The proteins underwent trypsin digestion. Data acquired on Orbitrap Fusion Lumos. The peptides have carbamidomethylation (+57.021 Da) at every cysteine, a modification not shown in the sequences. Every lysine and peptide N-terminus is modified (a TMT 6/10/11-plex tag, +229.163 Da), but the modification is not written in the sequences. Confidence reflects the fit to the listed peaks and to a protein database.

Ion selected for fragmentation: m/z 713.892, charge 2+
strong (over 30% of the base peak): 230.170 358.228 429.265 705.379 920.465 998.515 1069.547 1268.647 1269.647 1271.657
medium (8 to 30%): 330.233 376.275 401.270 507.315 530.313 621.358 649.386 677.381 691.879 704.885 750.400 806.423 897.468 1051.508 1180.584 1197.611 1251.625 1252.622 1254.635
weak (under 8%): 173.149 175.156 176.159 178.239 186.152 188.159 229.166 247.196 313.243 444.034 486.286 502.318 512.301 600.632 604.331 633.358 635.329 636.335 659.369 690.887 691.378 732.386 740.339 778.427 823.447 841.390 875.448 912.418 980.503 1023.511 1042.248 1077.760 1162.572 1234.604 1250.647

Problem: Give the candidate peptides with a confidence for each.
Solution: QATFENMK (prob. 99%)

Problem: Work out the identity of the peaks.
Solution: whole tag at 230.170 | a1 at 330.233 | b1 at 358.228 | y1 at 376.275 | a2 at 401.270 | b2 at 429.265 | a3 at 502.318 | y2 at 507.315 | b3-H2O at 512.301 | b3 at 530.313 | y3-NH3 at 604.331 | y3 at 621.358 | a4 at 649.386 | b4-H2O at 659.369 | b4 at 677.381 | p-H2O++ at 704.885 | p-NH3++ at 705.379 | y4-H2O at 732.386 | y4 at 750.400 | a5 at 778.427 | b5 at 806.423 | y5 at 897.468 | b6 at 920.465 | y6-H2O at 980.503 | y6 at 998.515 | a7 at 1023.511 | b7 at 1051.508 | y7 at 1069.547

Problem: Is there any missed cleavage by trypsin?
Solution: Missed sites: 0.